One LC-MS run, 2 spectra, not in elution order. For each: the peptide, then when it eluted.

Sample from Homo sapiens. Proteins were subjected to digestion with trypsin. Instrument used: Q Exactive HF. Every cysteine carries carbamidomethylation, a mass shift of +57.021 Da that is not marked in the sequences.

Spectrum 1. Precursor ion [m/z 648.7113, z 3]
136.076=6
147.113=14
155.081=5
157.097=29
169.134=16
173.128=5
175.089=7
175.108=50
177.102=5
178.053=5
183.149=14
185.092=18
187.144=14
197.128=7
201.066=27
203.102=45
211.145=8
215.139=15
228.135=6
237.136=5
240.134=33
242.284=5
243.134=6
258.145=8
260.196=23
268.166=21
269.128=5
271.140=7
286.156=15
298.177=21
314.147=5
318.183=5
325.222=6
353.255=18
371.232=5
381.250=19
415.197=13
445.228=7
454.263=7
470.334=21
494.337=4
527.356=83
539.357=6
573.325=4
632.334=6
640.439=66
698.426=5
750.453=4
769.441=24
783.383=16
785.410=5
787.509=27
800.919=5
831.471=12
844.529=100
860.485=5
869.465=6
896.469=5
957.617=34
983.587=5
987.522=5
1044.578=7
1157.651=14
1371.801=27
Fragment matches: 147.113 y1; 155.081 int(GP); 169.134 int(PV-CO); 175.108 a2; 183.149 int(PI-CO); 185.092 b2-H2O; 187.144 y3^2+; 197.128 int(PV); 203.102 b2; 211.145 int(PI); 215.139 int(TI); 240.134 int(EK-H2O); 243.134 int(IE); 258.145 int(EK); 260.196 y2; 268.166 int(LGP); 298.177 b3-H2O; 318.183 int(LGF); 325.222 int(KPV); 381.250 int(LGPI); 415.197 int(PVW[Dioxidation]); 445.228 b4; 454.263 int(EKPV); 470.334 y4; 527.356 y5; 573.325 b5; 640.439 y6; 750.453 y13^2+; 769.441 b7; 787.509 y7; 844.529 y8; 957.617 y9; 987.522 b8; 1371.801 y12
Sequences that fit:
1) TTIEKPVW[Dioxidation]LGFLGPIIK: 90%
RT: 83.6 min

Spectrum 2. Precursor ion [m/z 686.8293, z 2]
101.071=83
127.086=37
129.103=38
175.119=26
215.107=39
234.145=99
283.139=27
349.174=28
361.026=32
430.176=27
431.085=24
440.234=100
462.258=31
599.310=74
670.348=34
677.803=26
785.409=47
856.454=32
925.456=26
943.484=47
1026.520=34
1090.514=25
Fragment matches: 101.071 Imm-Q; 127.086 a2; 129.103 y1-H2O; 234.145 y2; 283.139 b3; 349.174 y3; 430.176 b4; 462.258 y4; 599.310 y5; 785.409 y7; 856.454 y8; 925.456 y9-H2O; 943.484 y9; 1026.520 y10-CH4SO; 1090.514 y10
Sequences that fit:
1) GPQM[Oxidation]SASVHLDSK: 99%
RT: 16.9 min